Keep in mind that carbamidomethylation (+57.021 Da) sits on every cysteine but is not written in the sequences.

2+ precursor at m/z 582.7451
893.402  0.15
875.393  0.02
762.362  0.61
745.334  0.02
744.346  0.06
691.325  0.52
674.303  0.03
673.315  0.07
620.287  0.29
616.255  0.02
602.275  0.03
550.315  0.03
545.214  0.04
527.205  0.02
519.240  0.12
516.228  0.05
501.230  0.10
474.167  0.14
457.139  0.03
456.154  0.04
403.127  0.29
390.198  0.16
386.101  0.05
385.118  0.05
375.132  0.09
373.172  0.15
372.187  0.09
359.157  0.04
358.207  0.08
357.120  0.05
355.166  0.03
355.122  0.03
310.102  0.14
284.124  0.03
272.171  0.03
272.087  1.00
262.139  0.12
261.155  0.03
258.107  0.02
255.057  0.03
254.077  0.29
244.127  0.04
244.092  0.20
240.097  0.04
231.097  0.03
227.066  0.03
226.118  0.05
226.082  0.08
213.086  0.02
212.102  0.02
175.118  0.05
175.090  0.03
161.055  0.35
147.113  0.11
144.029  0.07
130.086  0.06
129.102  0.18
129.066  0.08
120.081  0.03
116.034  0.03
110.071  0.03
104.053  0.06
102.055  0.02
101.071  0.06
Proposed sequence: [+27.9949]-DQMAATEQDK
Certainty: 80%
Alternative assignments: nothing close
Observed mass: 1163.476 Da
What each peak is:
- 101.07: Q immonium
- 102.06: E immonium
- 104.05: M immonium
- 116.03: a1
- 129.10: y1-H2O
- 130.09: y1-NH3
- 144.03: b1
- 147.11: y1
- 213.09: int(TE-H2O)
- 231.10: int(TE)
- 240.10: int(EQ-H2O)
- 244.09: a2
- 244.13: y2-H2O
- 254.08: b2-H2O
- 258.11: int(EQ)
- 262.14: y2
- 272.09: b2
- 359.16: int(TEQ)
- 372.19: y3-H2O
- 373.17: y3-NH3
- 375.13: a3
- 385.12: b3-H2O
- 386.10: b3-NH3
- 390.20: y3
- 403.13: b3
- 456.15: b4-H2O
- 457.14: b4-NH3
- 474.17: b4
- 501.23: y4-H2O
- 519.24: y4
- 602.28: y5-H2O
- 620.29: y5
- 673.32: y6-H2O
- 674.30: y6-NH3
- 691.33: y6
- 744.35: y7-H2O
- 745.33: y7-NH3
- 762.36: y7
- 875.39: y8-H2O
- 893.40: y8

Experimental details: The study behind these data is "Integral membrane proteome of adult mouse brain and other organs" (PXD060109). The sample analysed here came from Mus musculus. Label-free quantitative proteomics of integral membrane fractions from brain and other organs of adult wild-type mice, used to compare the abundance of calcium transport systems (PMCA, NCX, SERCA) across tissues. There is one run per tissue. Sample details: genotype: wild type; material: skeletal muscle; extract: integral membrane fraction (carbonate-extracted); time: adult. The protease here was trypsin.